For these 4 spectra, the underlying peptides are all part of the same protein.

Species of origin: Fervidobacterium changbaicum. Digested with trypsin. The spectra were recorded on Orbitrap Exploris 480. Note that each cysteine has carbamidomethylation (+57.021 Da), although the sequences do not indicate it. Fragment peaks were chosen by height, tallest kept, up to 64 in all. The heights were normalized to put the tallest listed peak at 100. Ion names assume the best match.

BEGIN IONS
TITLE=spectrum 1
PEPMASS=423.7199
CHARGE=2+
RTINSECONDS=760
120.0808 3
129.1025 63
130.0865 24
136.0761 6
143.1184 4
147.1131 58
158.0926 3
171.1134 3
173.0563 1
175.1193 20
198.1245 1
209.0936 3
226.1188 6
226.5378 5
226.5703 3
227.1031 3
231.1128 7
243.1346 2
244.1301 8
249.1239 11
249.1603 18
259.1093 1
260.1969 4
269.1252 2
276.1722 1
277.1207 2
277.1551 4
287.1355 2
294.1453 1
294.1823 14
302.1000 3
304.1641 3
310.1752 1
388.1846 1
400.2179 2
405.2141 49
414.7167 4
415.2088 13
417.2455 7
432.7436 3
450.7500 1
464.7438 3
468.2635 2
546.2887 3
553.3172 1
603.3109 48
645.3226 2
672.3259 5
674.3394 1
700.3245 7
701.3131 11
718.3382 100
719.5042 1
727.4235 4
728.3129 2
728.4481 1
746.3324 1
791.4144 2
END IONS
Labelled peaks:
- 175.1193: y1+
- 304.1641: y2+
- 417.2455: y3+
- 546.2887: y4+
- 603.3109: y5+
- 718.3382: y6+
- 244.1301: b2+
- 672.3259: b6+
- 158.0926: y1-NH3+
- 287.1355: y2-NH3+
- 400.2179: y3-NH3+
- 700.3245: y6-H2O+
- 701.3131: y6-NH3+
- 226.1188: b2-H2O+
- 227.1031: b2-NH3+
- 414.7167: prec-H2O++
- 415.2088: prec-NH3++
- 173.0563: internal-N(+0.98)G
- 243.1346: internal-EL
- 302.1000: internal-N(+0.98)GE
Possible sequences:
* KN(+0.98)GELER	high, 99%

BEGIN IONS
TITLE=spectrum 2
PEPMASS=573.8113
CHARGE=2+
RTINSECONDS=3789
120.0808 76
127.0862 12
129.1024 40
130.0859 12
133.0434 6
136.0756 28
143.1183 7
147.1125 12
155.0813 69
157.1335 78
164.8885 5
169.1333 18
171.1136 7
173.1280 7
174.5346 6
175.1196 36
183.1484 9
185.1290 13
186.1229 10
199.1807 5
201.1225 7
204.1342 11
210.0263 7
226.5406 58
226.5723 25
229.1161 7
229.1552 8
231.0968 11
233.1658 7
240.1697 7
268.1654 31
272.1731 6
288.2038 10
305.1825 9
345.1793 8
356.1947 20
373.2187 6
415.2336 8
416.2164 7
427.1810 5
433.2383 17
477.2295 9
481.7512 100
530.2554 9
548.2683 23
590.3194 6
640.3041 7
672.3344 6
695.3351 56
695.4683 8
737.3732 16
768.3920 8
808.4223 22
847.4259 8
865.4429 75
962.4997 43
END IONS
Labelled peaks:
- 147.1125: y1+
- 204.1342: y2+
- 305.1825: y3+
- 433.2383: y4+
- 548.2683: y5+
- 695.3351: y6+
- 808.4223: y7+
- 865.4429: y8+
- 962.4997: y9+
- 481.7512: y9++
- 185.1290: b2+
- 129.1024: y1-H2O+
- 130.0859: y1-NH3+
- 186.1229: y2-H2O+
- 415.2336: y4-H2O+
- 416.2164: y4-NH3+
- 530.2554: y5-H2O+
- 847.4259: y8-H2O+
- 157.1335: a2+
- 127.0862: internal-PG-CO
- 143.1183: internal-GI-CO
- 155.0813: internal-PG
- 171.1136: internal-GI
- 268.1654: internal-IPG
- 120.0808: immonium F
Possible sequences:
* AIPGIFDQTGK	high, 99%

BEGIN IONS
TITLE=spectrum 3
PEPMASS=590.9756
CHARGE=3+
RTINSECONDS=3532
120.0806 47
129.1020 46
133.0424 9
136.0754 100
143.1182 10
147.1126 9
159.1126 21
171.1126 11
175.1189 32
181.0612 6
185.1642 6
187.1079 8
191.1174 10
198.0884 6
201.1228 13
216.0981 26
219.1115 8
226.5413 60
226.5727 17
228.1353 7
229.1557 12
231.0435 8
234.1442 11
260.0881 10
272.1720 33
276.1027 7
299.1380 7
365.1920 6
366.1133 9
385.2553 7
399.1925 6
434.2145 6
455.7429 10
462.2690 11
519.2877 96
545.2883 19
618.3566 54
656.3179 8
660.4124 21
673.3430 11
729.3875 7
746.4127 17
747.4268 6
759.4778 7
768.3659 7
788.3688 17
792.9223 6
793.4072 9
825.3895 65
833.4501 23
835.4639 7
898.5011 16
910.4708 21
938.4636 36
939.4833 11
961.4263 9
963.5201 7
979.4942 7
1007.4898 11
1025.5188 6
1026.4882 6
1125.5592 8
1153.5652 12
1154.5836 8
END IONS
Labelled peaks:
- 175.1189: y1+
- 462.2690: y4+
- 519.2877: y5+
- 618.3566: y6+
- 746.4127: y7+
- 833.4501: y8+
- 792.9223: y14++
- 187.1079: b2+
- 768.3659: b6+
- 825.3895: b7+
- 938.4636: b8+
- 1025.5188: b9+
- 1153.5652: b10+
- 729.3875: y7-NH3+
- 365.1920: y7-NH3++
- 1007.4898: b9-H2O+
- 159.1126: a2+
- 143.1182: internal-GI-CO
- 171.1126: internal-GI
- 198.0884: internal-SQ-H2O
- 201.1228: internal-IS
- 216.0981: internal-SQ
- 228.1353: internal-QV
- 120.0806: immonium F
- 136.0754: immonium Y
Possible sequences:
* SVDRYFGISQVGSTVR	high, 99%

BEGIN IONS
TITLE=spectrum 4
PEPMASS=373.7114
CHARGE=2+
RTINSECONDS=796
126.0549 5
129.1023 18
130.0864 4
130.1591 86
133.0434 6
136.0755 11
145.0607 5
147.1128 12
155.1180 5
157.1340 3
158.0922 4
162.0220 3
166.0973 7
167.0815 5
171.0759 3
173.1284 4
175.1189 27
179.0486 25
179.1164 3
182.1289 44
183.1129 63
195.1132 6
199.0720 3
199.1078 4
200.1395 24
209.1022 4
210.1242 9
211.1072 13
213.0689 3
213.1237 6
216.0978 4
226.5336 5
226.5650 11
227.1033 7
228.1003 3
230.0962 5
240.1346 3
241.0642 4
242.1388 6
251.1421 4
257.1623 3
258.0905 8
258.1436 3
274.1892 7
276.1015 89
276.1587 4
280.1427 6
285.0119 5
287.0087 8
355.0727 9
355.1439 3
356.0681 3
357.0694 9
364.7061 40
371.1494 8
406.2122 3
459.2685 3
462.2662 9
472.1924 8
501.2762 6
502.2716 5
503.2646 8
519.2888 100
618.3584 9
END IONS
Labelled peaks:
- 175.1189: y1+
- 274.1892: y2+
- 462.2662: y4+
- 519.2888: y5+
- 618.3584: y6+
- 158.0922: y1-NH3+
- 501.2762: y5-H2O+
- 251.1421: y5-H2O++
- 210.1242: b2-H2O+
- 211.1072: b2-NH3+
- 200.1395: a2+
- 257.1623: a3+
- 364.7061: prec-H2O++
Possible sequences:
* QVGSTVR	high, 98%

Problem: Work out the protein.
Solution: NCS2 family permease (CBS1_10130, A0ABX5QUH0).

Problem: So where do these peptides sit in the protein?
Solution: SVDRYFGISQVGSTVR (3-18), QVGSTVR (12-18), AIPGIFDQTGK (45-55), KNGELER (294-300).

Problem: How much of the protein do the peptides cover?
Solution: 34 of the 454 residues, or 7%.